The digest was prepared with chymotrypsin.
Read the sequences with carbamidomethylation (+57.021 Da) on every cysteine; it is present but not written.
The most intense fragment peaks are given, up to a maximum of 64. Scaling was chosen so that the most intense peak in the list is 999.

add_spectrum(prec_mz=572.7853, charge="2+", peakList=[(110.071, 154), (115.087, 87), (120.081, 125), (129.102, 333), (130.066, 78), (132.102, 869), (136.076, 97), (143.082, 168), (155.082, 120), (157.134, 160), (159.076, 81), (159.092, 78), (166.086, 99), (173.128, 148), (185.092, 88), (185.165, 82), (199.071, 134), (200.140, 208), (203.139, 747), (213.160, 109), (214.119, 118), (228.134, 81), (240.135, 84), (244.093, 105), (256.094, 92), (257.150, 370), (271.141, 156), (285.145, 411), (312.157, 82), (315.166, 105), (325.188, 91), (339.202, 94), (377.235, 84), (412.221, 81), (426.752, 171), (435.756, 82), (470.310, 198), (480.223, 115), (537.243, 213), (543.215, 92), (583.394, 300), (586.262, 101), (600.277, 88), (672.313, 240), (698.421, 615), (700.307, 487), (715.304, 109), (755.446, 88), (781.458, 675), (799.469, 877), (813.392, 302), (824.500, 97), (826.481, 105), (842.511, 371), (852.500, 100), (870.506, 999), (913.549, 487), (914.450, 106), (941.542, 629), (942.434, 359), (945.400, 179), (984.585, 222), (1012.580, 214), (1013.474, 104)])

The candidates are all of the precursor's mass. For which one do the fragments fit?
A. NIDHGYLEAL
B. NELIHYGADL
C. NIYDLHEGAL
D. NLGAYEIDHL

Choice A (NIDHGYLEAL). Looking at matched b and y ions, we get 9 for A, 3 for B, 5 for C and 3 for D.

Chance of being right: 99%
Assigned peaks:
132.102,y1
203.139,y2
228.134,b2
480.223,b4
537.243,b5
700.307,b6
813.392,b7
942.434,b8
1013.474,b9
200.140,a2
315.166,a3
672.313,a6
110.071,imm(H)
136.076,imm(Y)